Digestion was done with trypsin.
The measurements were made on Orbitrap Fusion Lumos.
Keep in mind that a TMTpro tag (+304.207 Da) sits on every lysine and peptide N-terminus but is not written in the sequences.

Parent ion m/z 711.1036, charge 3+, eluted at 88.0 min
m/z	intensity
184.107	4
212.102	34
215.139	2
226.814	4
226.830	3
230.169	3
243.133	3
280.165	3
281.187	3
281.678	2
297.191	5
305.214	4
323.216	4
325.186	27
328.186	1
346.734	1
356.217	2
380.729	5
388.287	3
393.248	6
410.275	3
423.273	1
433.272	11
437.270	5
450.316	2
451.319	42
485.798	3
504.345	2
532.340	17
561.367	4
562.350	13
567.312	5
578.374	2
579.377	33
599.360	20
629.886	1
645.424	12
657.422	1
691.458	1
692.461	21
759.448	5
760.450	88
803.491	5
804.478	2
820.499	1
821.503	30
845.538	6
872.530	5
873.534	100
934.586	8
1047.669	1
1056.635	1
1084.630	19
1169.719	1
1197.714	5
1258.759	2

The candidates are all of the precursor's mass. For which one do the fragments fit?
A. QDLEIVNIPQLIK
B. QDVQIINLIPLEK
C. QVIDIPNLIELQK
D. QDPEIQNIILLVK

QVIDIPNLIELQK, labeled C.

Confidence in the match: 0.99
Fragment annotation:
b5: 873.53
b4: 760.45
y1: 451.32
internal PN: 212.10
y2: 579.38
y4: 821.50
internal IPN: 325.19
y3: 692.46
b7: 1084.63
b2: 532.34
y2-NH3: 562.35
b3: 645.42
b1: 433.27
y5: 934.59
a5: 845.54
b8: 1197.71
internal PNLIE: 567.31
y4-H2O: 803.49
internal PN-CO: 184.11
tag ion: 305.21
y2-H2O: 561.37
internal IE: 243.13
internal IE-CO: 215.14
a2: 504.35
y2-NH3++: 281.68
y4-NH3: 804.48
internal LIE: 356.22
y8: 1258.76
a7: 1056.64
y3++: 346.73
y6: 1047.67
internal VID: 328.19
y8++: 629.89
a8: 1169.72